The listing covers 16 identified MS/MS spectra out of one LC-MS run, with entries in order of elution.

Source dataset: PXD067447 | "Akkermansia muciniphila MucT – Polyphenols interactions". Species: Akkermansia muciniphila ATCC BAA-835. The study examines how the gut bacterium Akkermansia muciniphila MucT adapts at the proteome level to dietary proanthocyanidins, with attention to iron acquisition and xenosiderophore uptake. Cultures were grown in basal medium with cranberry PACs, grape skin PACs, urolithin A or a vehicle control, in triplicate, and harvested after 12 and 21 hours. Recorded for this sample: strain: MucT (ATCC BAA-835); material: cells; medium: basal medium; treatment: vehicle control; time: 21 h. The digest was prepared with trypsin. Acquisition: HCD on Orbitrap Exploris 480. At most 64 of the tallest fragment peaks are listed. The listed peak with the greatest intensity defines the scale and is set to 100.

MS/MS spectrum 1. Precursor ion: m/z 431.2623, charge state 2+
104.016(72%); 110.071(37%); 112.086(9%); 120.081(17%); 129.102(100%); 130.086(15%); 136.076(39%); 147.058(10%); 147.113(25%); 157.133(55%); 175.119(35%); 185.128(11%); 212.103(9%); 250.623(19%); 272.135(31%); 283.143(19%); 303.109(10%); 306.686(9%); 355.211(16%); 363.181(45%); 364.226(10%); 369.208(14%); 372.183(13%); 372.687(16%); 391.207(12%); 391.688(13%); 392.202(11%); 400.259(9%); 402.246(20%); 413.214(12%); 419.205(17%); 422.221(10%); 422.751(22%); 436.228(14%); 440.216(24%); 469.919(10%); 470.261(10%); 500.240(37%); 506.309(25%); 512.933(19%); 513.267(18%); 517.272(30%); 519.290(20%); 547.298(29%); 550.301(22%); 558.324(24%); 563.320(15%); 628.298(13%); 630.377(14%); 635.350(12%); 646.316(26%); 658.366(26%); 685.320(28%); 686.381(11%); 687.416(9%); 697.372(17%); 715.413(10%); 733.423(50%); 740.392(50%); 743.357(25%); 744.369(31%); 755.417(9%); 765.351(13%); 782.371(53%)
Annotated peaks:
129.10,y1-H2O
130.09,y1-NH3
136.08,Imm-Y
147.11,y1
400.26,y4
422.75,prec-NH3²⁺
519.29,b5
563.32,y5
687.42,a7
715.41,b7
733.42,y7
Top candidate: KGIYGPVK
Posterior probability: 90%
Likely interfering peptide: RDFKPEDVQR, 3+, precursor 430.56. Ions: y1 175.12, b2 272.14, y3 402.25, b3 419.21, y4 517.27, b4 547.30, y5 646.32

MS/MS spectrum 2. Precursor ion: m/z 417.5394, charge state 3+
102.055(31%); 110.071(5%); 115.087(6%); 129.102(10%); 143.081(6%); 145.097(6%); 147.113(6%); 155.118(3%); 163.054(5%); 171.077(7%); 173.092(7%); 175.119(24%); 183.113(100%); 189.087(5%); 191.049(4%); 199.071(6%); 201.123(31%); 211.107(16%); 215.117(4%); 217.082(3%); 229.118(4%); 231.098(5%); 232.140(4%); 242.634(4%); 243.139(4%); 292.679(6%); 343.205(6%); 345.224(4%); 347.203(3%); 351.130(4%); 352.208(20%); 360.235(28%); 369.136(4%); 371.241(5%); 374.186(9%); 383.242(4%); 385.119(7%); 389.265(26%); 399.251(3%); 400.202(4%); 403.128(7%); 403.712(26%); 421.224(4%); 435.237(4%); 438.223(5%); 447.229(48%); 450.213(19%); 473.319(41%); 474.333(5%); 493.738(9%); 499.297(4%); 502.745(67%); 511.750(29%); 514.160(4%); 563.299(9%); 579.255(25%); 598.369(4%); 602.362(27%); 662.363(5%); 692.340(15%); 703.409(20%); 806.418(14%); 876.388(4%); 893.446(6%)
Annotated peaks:
102.06,a1
129.10,y1-H2O
147.11,y1
163.05,internal SC-CO
189.09,internal ES-CO
191.05,internal SC
199.07,internal ES-H2O
201.12,a2
211.11,b2-H2O
217.08,internal ES
229.12,b2
231.10,internal TE
292.68,y5-H2O²⁺
343.21,y3-NH3
352.21,y6²⁺
360.24,y3
403.71,y7²⁺
438.22,y8-H2O²⁺
447.23,y8²⁺
473.32,y4
502.75,y9-H2O²⁺
511.75,y9²⁺
602.36,y5
703.41,y6
806.42,y7
893.45,y8
Top candidate: EVESCTELGRK
Posterior probability: 99%

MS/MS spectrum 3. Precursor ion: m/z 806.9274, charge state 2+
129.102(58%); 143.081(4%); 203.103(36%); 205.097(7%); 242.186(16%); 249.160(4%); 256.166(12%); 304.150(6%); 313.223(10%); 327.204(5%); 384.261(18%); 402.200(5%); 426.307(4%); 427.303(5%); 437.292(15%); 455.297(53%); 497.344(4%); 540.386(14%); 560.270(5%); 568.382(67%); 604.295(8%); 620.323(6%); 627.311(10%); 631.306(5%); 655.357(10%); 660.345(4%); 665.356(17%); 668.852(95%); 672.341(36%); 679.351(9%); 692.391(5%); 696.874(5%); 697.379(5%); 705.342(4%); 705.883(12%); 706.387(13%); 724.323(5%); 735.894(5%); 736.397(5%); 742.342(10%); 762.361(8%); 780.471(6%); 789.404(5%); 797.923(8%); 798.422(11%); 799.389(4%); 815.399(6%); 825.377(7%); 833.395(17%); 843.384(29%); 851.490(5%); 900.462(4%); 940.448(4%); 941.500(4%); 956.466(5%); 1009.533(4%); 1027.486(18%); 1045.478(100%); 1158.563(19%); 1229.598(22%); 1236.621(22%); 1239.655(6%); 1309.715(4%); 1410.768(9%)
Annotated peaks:
143.08,b2
203.10,y2
242.19,internal LK
256.17,b3
304.15,y3
313.22,internal ALK
384.26,b4
402.20,internal TGKD
426.31,internal LKAL
427.30,a5
455.30,b5
540.39,a6
568.38,b6
604.30,y6
655.36,b14²⁺
679.35,y14²⁺
696.87,b15-H2O²⁺
697.38,b15-H2O²⁺ M+1
705.34,y7
705.88,b15²⁺
706.39,b15²⁺ M+1
735.89,y15²⁺
736.40,y15²⁺ M+1
762.36,y8
797.92,prec-H2O²⁺
798.42,prec-NH3²⁺
833.40,y9
851.49,b9
1045.48,y11
1158.56,y12
1229.60,y13
1309.72,b14
1410.77,b15
Top candidate: AALKALPDAGTGKDTPS
Posterior probability: 90%

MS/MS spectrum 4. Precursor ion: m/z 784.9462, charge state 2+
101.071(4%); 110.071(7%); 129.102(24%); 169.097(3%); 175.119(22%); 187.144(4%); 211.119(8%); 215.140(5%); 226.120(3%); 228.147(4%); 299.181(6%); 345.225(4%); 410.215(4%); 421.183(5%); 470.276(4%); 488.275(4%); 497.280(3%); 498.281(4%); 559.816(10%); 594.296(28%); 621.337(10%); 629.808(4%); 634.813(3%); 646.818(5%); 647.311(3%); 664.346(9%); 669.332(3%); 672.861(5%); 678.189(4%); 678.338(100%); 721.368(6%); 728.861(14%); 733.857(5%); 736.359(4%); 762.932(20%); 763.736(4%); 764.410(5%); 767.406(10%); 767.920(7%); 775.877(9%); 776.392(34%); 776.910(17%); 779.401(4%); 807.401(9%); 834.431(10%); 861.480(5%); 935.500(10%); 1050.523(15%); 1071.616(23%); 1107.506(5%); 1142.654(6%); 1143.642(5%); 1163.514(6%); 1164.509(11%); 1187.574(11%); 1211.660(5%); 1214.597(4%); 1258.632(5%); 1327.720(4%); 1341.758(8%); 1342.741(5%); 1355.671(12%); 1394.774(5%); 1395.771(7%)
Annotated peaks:
101.07,Imm-Q
175.12,y1
211.12,b2-NH3
228.15,b2
299.18,b3
410.22,b4-NH3
470.28,y4-NH3
497.28,b10-H2O²⁺
498.28,b5
861.48,y8
1071.62,y10
1142.65,y11
1341.76,y13
1394.77,b14
1395.77,b14 M+1
Top candidate: ARAQAPITTTAQLAR
Posterior probability: 90%
Likely interfering peptide: ITPAHDKADFEIGR, 2+, precursor 785.40. Ions: b2 215.14, y3 345.23, y5 621.34, y6 736.36, y7 807.40, y8 935.50, y9 1050.52, y10 1187.57, y12 1355.67

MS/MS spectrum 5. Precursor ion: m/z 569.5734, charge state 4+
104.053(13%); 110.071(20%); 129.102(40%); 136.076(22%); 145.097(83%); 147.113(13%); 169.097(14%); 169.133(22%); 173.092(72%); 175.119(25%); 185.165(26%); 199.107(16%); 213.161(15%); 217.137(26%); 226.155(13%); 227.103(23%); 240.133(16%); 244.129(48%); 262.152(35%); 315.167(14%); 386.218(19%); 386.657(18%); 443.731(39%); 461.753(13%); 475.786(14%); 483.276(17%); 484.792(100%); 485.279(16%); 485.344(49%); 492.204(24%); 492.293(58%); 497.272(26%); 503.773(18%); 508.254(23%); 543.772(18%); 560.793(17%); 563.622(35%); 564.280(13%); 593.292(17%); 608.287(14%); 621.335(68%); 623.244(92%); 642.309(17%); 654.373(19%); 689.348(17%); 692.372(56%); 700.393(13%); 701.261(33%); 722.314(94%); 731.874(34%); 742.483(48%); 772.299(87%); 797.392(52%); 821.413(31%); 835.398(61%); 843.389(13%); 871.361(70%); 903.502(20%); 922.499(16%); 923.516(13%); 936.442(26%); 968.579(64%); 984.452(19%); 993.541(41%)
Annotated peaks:
129.10,y1-H2O
145.10,a2
147.11,y1
173.09,b2
240.13,internal AAP
244.13,b3
315.17,b4
475.79,y9-H2O²⁺
484.79,y9²⁺
485.34,y4
654.37,y20³⁺
742.48,y7
923.52,y19-H2O²⁺
968.58,y9
Top candidate: TAAAPAAAEKSPVAAPESAVPKLK
Posterior probability: 90%
Likely interfering peptide: HGSMSGSGAVIVMDDSR, 3+, precursor 569.26. Ions: y1 175.12, y2 262.15, y4 492.20, y5 623.24, y6 722.31, b9 772.30, y7 835.40, b11 984.45

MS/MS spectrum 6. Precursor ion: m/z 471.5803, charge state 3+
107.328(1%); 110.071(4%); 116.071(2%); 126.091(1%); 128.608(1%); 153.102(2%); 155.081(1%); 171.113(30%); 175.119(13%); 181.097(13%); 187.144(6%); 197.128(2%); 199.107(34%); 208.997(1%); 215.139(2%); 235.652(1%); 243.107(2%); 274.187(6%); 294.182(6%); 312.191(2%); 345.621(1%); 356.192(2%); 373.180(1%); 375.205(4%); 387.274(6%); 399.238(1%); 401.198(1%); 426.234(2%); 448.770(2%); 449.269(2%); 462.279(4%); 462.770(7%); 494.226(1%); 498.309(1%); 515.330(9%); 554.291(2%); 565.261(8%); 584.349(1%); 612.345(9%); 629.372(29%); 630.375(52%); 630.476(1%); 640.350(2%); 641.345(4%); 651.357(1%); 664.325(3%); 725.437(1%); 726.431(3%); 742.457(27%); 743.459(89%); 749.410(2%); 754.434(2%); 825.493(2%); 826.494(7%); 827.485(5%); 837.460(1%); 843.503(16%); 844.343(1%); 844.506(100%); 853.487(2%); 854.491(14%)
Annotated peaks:
110.07,Imm-H
175.12,y1
375.21,b7²⁺
401.20,y7²⁺
494.23,y4
554.29,b11²⁺
565.26,y5
584.35,a6
612.35,b6
664.33,y6
749.41,b7
Top candidate: RGGLVEHVAGMMR
Posterior probability: 90%
Likely interfering peptide: PTINQLVR, 2+, precursor 470.78. Ions: b2 199.11, y2 274.19, b3 312.19, y3 387.27, b4 426.23, y4 515.33, y5 629.37, y6 742.46, y7 843.50

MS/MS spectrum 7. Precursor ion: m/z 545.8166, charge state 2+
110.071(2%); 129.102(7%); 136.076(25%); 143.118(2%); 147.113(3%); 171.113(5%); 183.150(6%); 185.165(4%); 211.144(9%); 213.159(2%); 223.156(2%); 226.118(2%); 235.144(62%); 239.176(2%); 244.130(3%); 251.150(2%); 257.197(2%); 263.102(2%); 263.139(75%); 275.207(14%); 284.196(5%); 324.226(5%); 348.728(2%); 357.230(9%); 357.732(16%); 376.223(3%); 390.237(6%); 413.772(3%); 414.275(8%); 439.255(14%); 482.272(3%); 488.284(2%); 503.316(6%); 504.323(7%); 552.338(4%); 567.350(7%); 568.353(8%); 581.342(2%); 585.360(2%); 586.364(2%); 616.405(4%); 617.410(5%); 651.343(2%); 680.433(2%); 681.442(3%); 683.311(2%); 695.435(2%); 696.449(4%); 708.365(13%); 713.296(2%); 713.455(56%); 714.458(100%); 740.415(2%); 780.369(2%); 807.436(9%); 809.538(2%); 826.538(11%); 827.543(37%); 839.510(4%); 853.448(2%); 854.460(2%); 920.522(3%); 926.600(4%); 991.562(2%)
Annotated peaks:
129.10,y1-H2O
136.08,Imm-Y
143.12,a2
147.11,y1
171.11,b2
284.20,b3
488.28,y5
651.34,y6
708.37,y7
807.44,y8
920.52,y9
991.56,y10
Top candidate: VAIVGYGNIGK
Posterior probability: 90%
Likely interfering peptide: YVIPIIDKK, 2+, precursor 544.84. Ions: b2 263.14, y2 275.21, b3 376.22, y3 390.24, y4 503.32, b5 586.36, y5 616.41, y6 713.46, y7 826.54

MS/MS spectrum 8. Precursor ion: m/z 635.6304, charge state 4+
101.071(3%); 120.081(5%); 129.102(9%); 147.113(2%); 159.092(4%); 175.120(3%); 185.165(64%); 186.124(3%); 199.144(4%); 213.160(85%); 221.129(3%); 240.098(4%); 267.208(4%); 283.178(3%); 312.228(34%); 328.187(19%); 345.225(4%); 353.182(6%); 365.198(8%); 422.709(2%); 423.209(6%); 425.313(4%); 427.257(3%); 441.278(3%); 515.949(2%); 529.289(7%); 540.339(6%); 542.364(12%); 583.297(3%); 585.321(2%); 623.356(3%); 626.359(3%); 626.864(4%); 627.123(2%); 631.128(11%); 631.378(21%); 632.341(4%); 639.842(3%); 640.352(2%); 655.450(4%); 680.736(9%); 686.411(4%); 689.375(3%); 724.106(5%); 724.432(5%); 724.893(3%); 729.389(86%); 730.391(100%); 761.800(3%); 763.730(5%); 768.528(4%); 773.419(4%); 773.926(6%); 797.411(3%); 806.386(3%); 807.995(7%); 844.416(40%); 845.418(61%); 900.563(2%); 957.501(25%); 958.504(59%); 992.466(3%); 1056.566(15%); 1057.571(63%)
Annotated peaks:
101.07,a1
129.10,y1-H2O
147.11,y1
240.10,b2-NH3
353.18,b3-NH3
542.36,y5
631.13,prec-H2O⁴⁺
631.38,prec-NH3⁴⁺
655.45,y6
686.41,y18³⁺
724.11,y19³⁺
761.80,y20³⁺
768.53,y7
797.41,b7
808.00,y14²⁺
900.56,y16²⁺
Top candidate: QQLIQEGKPEHLLEKILPGKLK
Posterior probability: 90%

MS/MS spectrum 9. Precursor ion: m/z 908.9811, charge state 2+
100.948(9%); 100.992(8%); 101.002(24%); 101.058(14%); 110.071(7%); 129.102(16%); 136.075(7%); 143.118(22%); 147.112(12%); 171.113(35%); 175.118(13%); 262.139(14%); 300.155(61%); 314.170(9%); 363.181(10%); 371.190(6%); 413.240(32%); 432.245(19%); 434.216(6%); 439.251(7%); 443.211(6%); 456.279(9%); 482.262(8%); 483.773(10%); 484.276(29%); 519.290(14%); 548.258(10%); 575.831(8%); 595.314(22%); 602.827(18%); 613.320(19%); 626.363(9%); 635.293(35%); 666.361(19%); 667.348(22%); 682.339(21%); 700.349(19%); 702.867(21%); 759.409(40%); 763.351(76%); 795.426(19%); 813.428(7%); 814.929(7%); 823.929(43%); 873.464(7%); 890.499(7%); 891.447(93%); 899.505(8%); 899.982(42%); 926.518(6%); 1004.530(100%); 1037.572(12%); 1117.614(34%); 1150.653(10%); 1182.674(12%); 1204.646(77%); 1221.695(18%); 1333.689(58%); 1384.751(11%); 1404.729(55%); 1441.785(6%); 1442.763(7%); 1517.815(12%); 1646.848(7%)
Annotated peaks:
143.12,a2
171.11,b2
175.12,y1
300.16,b3
314.17,internal ELA
363.18,y3
413.24,b4
434.22,y4
443.21,internal ELAE
456.28,a5
484.28,b5
548.26,y5
595.31,b6-H2O
602.83,y11²⁺
613.32,b6
635.29,y6
667.35,y12²⁺
682.34,b7-H2O
700.35,b7
702.87,y13²⁺
759.41,y14²⁺
763.35,y7
795.43,b8-H2O
813.43,b8
814.93,y15-H2O²⁺
823.93,y15²⁺
873.46,y16²⁺
891.45,y8
899.98,prec-H2O²⁺
926.52,b9
1004.53,y9
1117.61,y10
1182.67,b11
1204.65,y11
1333.69,y12
1404.73,y13
1517.82,y14
1646.85,y15
Top candidate: AVELAESILKQSNAGMR
Posterior probability: 99%

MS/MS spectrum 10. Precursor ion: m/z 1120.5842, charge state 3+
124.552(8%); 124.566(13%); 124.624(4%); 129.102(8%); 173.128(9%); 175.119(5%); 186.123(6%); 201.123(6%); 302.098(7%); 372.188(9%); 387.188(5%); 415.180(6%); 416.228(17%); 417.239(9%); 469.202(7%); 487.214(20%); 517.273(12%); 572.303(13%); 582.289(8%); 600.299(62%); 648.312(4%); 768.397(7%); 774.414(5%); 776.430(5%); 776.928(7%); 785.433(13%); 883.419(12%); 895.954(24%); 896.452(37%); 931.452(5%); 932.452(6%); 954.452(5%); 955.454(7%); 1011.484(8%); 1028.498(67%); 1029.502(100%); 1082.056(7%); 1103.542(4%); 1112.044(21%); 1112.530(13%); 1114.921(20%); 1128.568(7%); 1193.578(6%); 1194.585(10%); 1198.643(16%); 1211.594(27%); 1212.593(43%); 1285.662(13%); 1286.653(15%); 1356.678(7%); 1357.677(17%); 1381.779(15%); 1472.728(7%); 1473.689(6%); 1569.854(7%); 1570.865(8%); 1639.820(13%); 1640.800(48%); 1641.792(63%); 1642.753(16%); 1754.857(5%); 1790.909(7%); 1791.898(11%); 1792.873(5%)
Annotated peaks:
173.13,a2
175.12,y1
201.12,b2
417.24,y3
768.40,y13²⁺
774.41,y6
776.43,b14-H2O²⁺
776.93,b14-NH3²⁺
785.43,b14²⁺
895.95,y16²⁺
896.45,y16²⁺ M+1
1114.92,prec-NH3³⁺
1194.59,b22²⁺
1198.64,y10
1285.66,y11
1569.85,b14
1570.87,b14 M+1
1790.91,y16
1791.90,y16 M+1
Top candidate: TVSEDRLKNLLATQPGTSYSPEVVNKDLER
Posterior probability: 90%
Likely interfering peptide: GKGEDIPADAGTVPPWMTPSGR, 2+, precursor 1120.04. Ions: b2 186.12, b4 372.19, y4 416.23, b5 487.21, y5 517.27, b6 600.30, y6 648.31, b9 883.42, b10 954.45, y9 1028.50, b12 1112.53, b13 1211.59, y13 1356.68

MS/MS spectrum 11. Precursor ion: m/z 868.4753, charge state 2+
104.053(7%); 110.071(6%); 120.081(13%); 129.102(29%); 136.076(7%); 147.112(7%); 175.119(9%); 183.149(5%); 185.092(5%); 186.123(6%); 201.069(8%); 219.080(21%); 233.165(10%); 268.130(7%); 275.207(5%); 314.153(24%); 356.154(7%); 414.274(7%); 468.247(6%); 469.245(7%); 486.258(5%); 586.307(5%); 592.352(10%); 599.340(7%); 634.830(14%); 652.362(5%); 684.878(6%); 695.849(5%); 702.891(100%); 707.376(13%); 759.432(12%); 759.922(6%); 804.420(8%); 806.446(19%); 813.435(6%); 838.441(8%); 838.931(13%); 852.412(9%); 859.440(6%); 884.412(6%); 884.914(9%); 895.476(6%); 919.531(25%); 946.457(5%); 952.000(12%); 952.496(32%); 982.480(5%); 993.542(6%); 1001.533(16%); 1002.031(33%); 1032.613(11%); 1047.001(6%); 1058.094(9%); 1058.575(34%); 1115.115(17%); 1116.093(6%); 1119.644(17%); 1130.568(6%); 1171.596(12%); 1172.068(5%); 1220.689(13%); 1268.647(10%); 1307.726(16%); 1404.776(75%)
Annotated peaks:
104.05,Imm-M
129.10,y1-H2O
147.11,y1
185.09,internal PS
201.07,b2-H2O
219.08,b2
275.21,y2
314.15,b3-H2O
486.26,internal PSTSL
592.35,y5
599.34,internal PSTSLL
702.89,y13²⁺
707.38,y6
759.43,y14²⁺
806.45,y7
919.53,y8
1032.61,y9
1119.64,y10
1220.69,y11
1307.73,y12
1404.78,y13
Top candidate: MSIPSTSLLVDSMVKK
Posterior probability: 99%

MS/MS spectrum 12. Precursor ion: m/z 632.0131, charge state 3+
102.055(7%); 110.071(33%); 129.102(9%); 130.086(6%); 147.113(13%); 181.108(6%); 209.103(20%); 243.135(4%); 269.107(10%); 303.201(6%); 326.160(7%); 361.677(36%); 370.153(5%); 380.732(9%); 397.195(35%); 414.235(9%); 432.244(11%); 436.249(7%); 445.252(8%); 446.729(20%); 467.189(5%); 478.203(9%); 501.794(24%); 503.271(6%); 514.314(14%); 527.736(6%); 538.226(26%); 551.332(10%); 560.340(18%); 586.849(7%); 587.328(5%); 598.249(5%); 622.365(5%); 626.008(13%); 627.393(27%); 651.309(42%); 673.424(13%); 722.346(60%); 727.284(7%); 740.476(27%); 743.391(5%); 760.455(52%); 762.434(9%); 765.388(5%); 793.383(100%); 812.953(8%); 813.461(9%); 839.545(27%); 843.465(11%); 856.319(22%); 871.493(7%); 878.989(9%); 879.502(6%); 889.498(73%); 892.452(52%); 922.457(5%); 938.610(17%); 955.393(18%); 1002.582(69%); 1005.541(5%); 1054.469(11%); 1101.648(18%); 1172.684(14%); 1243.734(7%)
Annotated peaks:
102.06,Imm-E
110.07,Imm-H
129.10,y1-H2O
130.09,y1-NH3
147.11,y1
181.11,a2
209.10,b2
243.14,internal LE
303.20,y3
326.16,b6²⁺
361.68,b7²⁺
380.73,y7²⁺
397.20,b8²⁺
414.24,y4-H2O
432.24,y4
436.25,y8-H2O²⁺
445.25,y8²⁺
446.73,b9²⁺
467.19,b4
501.79,y9²⁺
503.27,b10²⁺
538.23,b5
551.33,y10²⁺
560.34,y5
586.85,y11²⁺
622.37,y12²⁺
626.01,prec-H2O³⁺
651.31,b6
673.42,y6
722.35,b7
760.46,y7
765.39,a8
793.38,b8
843.47,y16²⁺
871.49,y8-H2O
878.99,y17²⁺
889.50,y8
892.45,b9
1002.58,y9
1005.54,b10
1101.65,y10
1172.68,y11
1243.73,y12
Top candidate: HAEEALAAVLESIKEGVK
Posterior probability: 99%
Likely interfering peptide: HMTPMEEVVVLLNKPR, 3+, precursor 631.68. Ions: b2 269.11, b3 370.15, b5 598.25, y5 627.39, y6 740.48, y7 839.55, y8 938.61, b9 1054.47

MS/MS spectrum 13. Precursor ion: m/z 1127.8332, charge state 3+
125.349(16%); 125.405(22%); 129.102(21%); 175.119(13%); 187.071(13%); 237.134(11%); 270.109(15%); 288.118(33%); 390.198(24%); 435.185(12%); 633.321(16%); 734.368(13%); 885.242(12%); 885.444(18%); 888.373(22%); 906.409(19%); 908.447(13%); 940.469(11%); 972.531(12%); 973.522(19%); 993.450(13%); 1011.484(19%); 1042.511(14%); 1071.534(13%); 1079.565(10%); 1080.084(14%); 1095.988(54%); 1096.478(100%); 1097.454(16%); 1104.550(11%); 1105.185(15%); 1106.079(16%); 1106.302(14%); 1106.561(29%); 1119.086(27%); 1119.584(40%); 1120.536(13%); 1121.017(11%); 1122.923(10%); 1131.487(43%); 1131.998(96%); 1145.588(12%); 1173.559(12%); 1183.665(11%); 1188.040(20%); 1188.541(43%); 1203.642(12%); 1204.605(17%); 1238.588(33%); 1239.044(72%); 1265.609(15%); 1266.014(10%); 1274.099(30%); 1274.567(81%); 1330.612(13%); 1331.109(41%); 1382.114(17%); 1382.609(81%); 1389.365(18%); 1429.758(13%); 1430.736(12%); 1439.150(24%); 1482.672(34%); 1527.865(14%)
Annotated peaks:
129.10,y1-H2O
187.07,b2
270.11,b3-H2O
288.12,b3
390.20,y3
633.32,y6
734.37,y7
906.41,b9
993.45,y9-H2O
1011.48,y9
1095.99,y18²⁺
1120.54,b11
1131.49,y19²⁺
1132.00,y19²⁺ M+1
1173.56,b12-H2O
1188.04,y20²⁺
1188.54,y20²⁺ M+1
1274.10,y22²⁺
1330.61,y23²⁺
1382.11,y24²⁺
Top candidate: GETMSLCLATLAPMEERQYMDNYTGSVNEK
Posterior probability: 90%

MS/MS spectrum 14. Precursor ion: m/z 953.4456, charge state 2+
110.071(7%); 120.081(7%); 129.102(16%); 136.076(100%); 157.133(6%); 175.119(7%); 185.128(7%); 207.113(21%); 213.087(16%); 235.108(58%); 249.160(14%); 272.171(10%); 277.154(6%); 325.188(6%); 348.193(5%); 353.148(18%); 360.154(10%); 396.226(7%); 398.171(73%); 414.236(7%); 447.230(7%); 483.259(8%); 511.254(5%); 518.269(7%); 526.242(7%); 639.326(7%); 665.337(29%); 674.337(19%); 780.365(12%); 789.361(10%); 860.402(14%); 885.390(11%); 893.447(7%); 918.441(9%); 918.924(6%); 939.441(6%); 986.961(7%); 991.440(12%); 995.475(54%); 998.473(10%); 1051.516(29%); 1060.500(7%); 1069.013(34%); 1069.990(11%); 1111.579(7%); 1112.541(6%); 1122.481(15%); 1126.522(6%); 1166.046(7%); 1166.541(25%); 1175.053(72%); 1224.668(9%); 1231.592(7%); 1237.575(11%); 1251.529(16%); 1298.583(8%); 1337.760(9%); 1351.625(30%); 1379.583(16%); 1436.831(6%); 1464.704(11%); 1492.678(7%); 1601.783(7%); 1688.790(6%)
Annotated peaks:
157.13,a2
175.12,y1
185.13,b2
325.19,b4-H2O
396.23,b5-H2O
414.24,b5
674.34,y6
789.36,y7
860.40,y8
991.44,y9
1122.48,y10
1251.53,y11
1379.58,y12
1492.68,y13
Top candidate: ALASALQEMMADGGAQWR
Posterior probability: 90%
Likely interfering peptide: YAYLPDFPGFSHINADGTLDFATNGR, 3+, precursor 953.78. Ions: b2 235.11, b3 398.17, y4 447.23, b4 511.25, y5 518.27, y6 665.34, y7 780.37, y8 893.45, y10 1051.52, y11 1166.54, y12 1237.58, y13 1351.63, y14 1464.70, y16 1688.79

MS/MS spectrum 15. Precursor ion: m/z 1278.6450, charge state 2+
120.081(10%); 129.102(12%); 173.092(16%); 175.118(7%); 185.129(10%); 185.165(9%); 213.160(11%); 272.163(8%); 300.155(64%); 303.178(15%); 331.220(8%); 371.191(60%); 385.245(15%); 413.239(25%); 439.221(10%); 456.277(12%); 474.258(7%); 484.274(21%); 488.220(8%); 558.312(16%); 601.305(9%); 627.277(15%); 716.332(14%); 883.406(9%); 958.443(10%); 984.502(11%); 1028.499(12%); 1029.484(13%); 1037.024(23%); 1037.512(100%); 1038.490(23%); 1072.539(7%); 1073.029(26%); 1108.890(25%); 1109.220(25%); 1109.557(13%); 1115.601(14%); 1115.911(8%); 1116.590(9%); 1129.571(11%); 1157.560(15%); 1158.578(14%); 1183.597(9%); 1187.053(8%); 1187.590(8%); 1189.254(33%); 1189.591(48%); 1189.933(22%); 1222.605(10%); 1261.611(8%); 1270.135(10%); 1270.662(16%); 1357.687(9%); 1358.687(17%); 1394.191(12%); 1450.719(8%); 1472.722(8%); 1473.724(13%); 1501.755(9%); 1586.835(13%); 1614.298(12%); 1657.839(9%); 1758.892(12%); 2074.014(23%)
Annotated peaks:
129.10,y1-H2O
185.13,b2
272.16,a3
300.16,b3
371.19,internal ADLA
385.25,a4
413.24,b4
439.22,y3
484.27,b5
488.22,internal PSMTA
601.31,internal PSMTAL
627.28,y5
958.44,y8
1028.50,y19-NH3²⁺
1029.48,y9
1037.02,y19²⁺
1072.54,y20²⁺
1157.56,y10
1270.14,prec-NH3²⁺
1270.66,y11
1357.69,y12
1472.72,y13
1473.72,y13 M+1
Top candidate: IADLAPSMTALDSIKASMLGMYEK
Posterior probability: 99%

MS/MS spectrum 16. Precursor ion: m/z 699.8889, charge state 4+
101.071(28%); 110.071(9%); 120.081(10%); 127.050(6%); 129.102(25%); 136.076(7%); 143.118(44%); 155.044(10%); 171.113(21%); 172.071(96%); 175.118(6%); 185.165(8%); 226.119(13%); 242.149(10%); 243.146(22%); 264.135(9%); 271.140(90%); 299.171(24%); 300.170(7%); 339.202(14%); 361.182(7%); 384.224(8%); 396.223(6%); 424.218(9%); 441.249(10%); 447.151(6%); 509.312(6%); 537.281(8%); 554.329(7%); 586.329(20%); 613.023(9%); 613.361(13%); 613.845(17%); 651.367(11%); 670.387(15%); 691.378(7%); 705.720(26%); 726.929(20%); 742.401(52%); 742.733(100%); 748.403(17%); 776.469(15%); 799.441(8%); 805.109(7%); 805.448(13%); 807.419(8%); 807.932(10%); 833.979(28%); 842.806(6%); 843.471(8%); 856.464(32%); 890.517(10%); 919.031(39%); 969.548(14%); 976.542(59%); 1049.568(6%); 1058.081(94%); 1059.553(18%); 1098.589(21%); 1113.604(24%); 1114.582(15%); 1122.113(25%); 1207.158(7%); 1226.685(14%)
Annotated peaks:
101.07,Imm-Q
136.08,Imm-Y
143.12,internal IG-CO
155.04,b2-NH3
171.11,internal IG
172.07,b2
175.12,y1
242.15,internal IQ
243.15,a3
271.14,b3
299.17,internal GIQ
361.18,y3
384.22,b4
424.22,b5-NH3
441.25,b5
554.33,b6
586.33,y5
613.02,y17³⁺
613.36,y17³⁺ M+1
613.85,y11²⁺
651.37,y18³⁺
670.39,y12²⁺
705.72,y19³⁺
726.93,y13²⁺
748.40,y20³⁺
776.47,y14²⁺
799.44,y7
805.11,y22³⁺
805.45,y22³⁺ M+1
833.98,y15²⁺
842.81,y23³⁺
856.46,y8
890.52,y16²⁺
919.03,y17²⁺
969.55,y9
976.54,y18²⁺
1049.57,y19-NH3²⁺
1058.08,y19²⁺
1098.59,y10
1122.11,y20²⁺
1207.16,y22²⁺
1226.69,y11
Top candidate: GNVIGIQYDGLDVLLKELGVNPKGER
Posterior probability: 99%